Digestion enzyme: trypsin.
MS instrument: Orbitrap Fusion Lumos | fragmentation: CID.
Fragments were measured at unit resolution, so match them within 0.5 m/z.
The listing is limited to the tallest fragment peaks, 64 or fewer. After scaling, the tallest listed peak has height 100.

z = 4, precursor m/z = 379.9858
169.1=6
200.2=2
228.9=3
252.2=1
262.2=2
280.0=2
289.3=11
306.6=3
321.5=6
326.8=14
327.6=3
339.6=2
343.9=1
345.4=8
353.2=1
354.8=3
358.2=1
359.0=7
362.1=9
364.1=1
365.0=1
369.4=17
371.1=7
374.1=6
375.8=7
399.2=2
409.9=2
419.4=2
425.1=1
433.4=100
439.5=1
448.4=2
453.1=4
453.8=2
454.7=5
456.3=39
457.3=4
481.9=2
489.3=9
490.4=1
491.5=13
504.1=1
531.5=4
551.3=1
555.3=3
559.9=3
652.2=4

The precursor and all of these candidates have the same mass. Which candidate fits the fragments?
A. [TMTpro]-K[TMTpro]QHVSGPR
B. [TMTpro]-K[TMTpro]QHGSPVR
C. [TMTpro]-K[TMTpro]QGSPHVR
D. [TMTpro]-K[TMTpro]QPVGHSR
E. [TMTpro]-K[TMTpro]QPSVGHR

Answer: D ([TMTpro]-K[TMTpro]QPVGHSR).

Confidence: 99%
Fragment assignments: {"228.9": "y4++", "262.2": "y2", "326.8": "y6++", "369.4": "b1++", "399.2": "y3", "433.4": "b2++", "456.3": "y4", "457.3": "y4 iso1", "531.5": "b4++", "555.3": "y5", "559.9": "b5++", "652.2": "y6"}